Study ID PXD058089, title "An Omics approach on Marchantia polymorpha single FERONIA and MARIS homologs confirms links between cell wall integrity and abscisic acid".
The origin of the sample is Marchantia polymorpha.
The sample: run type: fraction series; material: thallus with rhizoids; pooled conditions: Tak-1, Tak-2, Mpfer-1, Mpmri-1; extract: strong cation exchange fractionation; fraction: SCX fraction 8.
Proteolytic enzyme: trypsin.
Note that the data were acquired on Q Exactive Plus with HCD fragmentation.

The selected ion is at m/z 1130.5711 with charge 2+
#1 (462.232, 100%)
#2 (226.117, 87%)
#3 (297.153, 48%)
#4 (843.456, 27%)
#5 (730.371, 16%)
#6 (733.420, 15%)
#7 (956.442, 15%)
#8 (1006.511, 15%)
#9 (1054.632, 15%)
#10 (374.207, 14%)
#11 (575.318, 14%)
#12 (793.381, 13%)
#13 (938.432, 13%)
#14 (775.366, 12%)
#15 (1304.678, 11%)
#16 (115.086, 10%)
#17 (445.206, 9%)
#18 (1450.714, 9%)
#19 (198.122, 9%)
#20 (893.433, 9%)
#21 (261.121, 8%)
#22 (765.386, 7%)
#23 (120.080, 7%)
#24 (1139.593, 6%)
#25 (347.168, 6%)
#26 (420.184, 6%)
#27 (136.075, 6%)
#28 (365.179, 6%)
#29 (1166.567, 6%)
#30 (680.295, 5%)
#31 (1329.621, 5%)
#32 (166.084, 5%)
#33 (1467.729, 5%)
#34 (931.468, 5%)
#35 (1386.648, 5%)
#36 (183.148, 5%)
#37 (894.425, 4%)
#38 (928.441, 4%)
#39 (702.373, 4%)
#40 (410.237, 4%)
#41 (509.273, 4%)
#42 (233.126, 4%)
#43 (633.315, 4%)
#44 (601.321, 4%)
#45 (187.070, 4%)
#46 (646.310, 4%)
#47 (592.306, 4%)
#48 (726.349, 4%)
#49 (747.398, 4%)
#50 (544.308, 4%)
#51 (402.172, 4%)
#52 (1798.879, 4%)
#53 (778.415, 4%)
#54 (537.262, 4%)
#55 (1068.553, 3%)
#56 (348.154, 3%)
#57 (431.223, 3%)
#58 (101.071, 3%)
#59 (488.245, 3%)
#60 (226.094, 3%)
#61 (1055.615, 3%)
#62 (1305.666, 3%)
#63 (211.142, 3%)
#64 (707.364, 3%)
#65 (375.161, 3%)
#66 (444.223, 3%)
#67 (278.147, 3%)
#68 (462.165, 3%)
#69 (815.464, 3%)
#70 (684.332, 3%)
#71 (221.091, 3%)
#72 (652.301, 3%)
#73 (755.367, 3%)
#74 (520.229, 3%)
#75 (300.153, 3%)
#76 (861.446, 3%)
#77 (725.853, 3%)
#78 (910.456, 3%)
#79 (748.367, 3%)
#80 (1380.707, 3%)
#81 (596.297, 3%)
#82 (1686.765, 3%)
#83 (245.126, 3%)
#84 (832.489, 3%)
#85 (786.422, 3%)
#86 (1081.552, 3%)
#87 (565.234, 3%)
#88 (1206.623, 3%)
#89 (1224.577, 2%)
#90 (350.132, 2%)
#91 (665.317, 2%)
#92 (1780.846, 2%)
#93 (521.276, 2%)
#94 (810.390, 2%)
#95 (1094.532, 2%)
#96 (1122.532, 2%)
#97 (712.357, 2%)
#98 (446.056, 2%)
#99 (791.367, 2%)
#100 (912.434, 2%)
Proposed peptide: FAGGSPYIYPLYGLGELPQAF (prob. 0.99)
Molecular formula: C111H154N22O29
Monoisotopic mass: 2259.1252 Da
Bond coverage: 11 of 20
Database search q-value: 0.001
Organism: Marchantia polymorpha
Measured neutral mass: 2259.128 Da
Specificity: one end was not made by the enzyme
Order taken from the database: F1-S5, P6-Y7, P10-L11, L14-E16, Q19-A20
Peak identities:
Q immonium	101.071
F immonium	120.080
Y immonium	136.075
y1	166.084
internal PQA	297.153
internal LGE	300.153
y3-H2O	347.168
y3-NH3	348.154
y3	365.179
internal PYI	374.207
b5-H2O	402.172
internal LPQA	410.237
b5	420.184
internal PLYG	431.223
y4-H2O	444.223
y4-NH3	445.206
y4	462.232
internal PYIY	537.262
internal PLYGL	544.308
y5	575.318
a7	652.301
b7	680.295
internal PYIYPL	747.398
a8	765.386
b8-H2O	775.366
b8	793.381
a9	928.441
y9	931.468
b9-H2O	938.432
b9	956.442
y10	1094.532
b11	1166.567
y12	1304.678
b12	1329.621
b13	1386.648
y13-NH3	1450.714
y13	1467.729
b17-H2O	1780.846
b17	1798.879